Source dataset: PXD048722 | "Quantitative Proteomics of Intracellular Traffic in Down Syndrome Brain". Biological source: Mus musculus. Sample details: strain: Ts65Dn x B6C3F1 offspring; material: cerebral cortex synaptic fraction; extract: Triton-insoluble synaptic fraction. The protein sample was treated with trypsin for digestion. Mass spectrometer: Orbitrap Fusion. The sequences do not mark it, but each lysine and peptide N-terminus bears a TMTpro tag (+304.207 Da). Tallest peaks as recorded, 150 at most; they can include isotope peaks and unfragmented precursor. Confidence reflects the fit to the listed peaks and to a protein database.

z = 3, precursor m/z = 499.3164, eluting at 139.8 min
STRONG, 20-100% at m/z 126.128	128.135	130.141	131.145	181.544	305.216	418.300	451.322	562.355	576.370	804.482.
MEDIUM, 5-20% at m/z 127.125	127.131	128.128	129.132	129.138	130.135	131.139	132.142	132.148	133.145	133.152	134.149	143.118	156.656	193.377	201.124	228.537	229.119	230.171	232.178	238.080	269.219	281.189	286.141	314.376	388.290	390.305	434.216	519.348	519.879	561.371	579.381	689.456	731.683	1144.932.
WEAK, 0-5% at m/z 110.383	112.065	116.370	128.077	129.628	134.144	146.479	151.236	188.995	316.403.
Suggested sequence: ITGLDLQK
Confidence: 99%
Modifications: only the fixed ones | Calculated mass: 1494.9267 Da | Precursor error: +0.5 ppm | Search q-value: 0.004 | Taxon: Mus musculus
Ion assignments: 126.128 tag reporter; 127.125 tag reporter; 127.131 tag reporter; 128.128 tag reporter; 128.135 tag reporter; 129.132 tag reporter; 129.138 tag reporter; 130.135 tag reporter; 130.141 tag reporter; 131.139 tag reporter; 131.145 tag reporter; 132.142 tag reporter; 132.148 tag reporter; 133.145 tag reporter; 133.152 tag reporter; 134.144 tag reporter; 134.149 tag reporter; 201.124 internal LD-CO; 229.119 internal LD; 286.141 internal GLD; 305.216 tag ion; 390.305 a1; 418.300 b1; 451.322 y1; 519.348 b2; 561.371 y2-H2O; 562.355 y2-NH3; 576.370 b3; 579.381 y2; 689.456 b4; 804.482 b5